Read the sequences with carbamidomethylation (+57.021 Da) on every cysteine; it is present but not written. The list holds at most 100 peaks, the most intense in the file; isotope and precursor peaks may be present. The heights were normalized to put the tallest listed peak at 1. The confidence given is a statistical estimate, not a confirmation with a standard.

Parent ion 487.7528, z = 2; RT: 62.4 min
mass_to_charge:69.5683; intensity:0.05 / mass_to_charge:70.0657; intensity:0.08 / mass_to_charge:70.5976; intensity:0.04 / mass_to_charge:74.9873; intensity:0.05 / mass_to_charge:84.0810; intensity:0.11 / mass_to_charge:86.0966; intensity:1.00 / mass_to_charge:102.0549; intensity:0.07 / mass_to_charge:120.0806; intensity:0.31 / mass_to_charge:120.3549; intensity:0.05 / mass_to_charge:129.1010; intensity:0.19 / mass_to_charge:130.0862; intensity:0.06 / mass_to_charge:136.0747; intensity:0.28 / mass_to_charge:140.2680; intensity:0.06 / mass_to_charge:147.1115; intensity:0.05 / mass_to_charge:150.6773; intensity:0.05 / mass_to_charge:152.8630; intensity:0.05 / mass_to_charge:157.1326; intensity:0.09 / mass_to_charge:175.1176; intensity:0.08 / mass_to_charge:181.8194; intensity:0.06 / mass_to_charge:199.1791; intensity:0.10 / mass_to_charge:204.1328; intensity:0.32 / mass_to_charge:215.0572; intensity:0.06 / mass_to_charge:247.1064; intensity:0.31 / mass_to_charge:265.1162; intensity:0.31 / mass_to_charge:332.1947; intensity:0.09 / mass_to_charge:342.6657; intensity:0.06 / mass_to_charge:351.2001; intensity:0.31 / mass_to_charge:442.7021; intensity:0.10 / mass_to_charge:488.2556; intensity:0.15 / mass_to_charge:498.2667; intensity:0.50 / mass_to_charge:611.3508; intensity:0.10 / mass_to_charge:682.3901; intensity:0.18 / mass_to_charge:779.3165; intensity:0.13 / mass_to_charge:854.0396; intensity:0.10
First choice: EYALFFGK (confident)
Modified residues: none; Molecular formula: C49H67N9O12; Calculated monoisotopic mass: 973.4909 Da; Precursor mass error: +0.1 ppm; Intensity explained: 70%; Bond coverage: 6 of 7; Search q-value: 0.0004; Neutral mass: 973.491 Da; Residues the ladder does not order: E1-Y2
Peak annotations:
84.0810  K-NH3 immonium
86.0966  L/I immonium
102.0549  a1
120.0806  F immonium
129.1010  y1-H2O
130.0862  y1-NH3
136.0747  Y immonium
147.1115  y1
204.1328  y2
265.1162  a2
332.1947  internal ALF
351.2001  y3
498.2667  y4
611.3508  y5
682.3901  y6

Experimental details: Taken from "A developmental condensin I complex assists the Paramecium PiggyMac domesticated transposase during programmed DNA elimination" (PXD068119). The sample was sourced from Paramecium tetraurelia. The proteins underwent trypsin digestion. Instrument | timsTOF Pro 2.